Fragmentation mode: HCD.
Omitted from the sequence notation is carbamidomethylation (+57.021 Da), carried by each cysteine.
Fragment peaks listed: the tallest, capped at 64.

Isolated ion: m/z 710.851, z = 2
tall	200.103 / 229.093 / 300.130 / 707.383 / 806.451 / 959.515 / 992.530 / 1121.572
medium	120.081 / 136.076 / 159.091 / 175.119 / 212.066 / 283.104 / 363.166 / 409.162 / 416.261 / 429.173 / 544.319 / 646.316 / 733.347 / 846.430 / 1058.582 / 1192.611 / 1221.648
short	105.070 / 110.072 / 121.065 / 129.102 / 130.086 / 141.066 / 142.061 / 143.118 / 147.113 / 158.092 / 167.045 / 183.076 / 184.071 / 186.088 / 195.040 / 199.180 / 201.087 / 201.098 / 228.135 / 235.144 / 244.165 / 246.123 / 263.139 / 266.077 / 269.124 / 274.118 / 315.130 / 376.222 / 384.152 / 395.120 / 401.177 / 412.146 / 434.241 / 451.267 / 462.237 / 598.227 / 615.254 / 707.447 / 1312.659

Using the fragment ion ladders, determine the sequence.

Given a precursor m/z of 710.851 and a charge of 2+, the neutral mass equals 1419.687 Da.

y series (read from the C-terminus; start 19.018, water plus a proton):
y1 175.119: +156.101 = R
y(n) 416.261: +241.142 = a mass that would fit L/I + Q
y(n) 544.319: +128.058 = Q
y(n) 707.383: +163.064 = Y
y(n) 806.451: +99.068 = V
y(n) 992.530: +186.079 = W
y(n) 1121.572: +129.042 = E
y(n) 1192.611: +71.039 = A
Remainder from the last y ion to MH+: 228.08 = a mass that would fit M + P, or N + N

Stepping through the b ions from the N-terminus, beginning from a proton (1.007):
b2 229.093: +228.086 = a mass that would fit M + P, or N + N
b3 300.130: +71.037 = A
b4 429.173: +129.043 = E
b5 615.254: +186.081 = W

The steps fix (228.086 Da)AEWVYQ(241.142 Da)R, where a mass stands for residues that they leave open.

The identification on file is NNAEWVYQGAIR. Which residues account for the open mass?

NN weighs 228.086, for the gap of 228.086.
GAI weighs 241.143, for the gap of 241.142.
The whole peptide comes to 1419.690 Da, against 1419.687 measured.

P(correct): 99%
Labelled peaks: 136.076: imm Y; 158.092: y1-17; 159.091: imm W; 175.119: y1; 183.076: int. AE-18; 186.088: int. NA; 201.087: int. AE; 201.098: a2; 212.066: b2-17; 229.093: b2; 235.144: int. VY-28; 263.139: int. VY; 283.104: b3-17; 300.130: b3; 315.130: int. NAE; 401.177: a4; 412.146: b4-17; 416.261: y4; 429.173: b4; 544.319: y5; 598.227: b5-17; 615.254: b5; 707.383: y6; 806.451: y7; 992.530: y8; 1121.572: y9; 1192.611: y10
Likely interfering peptide: AQYVLISPEASSR [z=2] - 200.103: b2; 363.166: b3; 462.237: b4; 646.316: y6; 733.347: y7; 846.430: y8; 959.515: y9; 1058.582: y10; 1221.648: y11